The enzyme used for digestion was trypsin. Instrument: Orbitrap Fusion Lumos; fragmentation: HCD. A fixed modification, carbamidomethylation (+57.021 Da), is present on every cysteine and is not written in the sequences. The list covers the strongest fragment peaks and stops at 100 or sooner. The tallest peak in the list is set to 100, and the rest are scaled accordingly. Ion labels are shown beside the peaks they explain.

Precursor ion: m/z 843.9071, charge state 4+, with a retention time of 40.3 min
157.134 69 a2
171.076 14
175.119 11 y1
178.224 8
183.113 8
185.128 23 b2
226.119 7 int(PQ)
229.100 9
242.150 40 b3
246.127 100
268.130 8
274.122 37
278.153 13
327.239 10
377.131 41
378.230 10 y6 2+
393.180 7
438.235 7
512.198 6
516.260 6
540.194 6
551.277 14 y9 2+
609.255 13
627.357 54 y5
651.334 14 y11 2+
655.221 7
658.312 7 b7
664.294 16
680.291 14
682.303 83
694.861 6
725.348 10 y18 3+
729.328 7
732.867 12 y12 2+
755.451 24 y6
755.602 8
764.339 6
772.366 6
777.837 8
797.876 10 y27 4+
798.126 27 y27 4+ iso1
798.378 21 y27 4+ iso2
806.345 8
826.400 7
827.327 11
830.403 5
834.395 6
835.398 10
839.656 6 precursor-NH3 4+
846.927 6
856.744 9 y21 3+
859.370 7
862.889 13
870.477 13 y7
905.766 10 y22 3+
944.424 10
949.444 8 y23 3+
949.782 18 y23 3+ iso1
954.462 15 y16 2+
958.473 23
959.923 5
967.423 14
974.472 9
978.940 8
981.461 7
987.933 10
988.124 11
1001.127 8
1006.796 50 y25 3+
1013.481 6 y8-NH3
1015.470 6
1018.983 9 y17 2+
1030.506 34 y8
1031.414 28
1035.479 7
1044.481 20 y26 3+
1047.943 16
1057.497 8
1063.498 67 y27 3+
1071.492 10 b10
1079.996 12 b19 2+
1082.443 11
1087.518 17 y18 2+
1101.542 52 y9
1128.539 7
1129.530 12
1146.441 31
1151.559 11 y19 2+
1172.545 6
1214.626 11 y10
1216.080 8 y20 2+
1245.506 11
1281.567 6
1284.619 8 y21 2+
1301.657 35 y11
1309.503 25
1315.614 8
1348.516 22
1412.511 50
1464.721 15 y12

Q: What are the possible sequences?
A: AIGIGDMFHEKHESENLYSIACDKPQQVR [99%]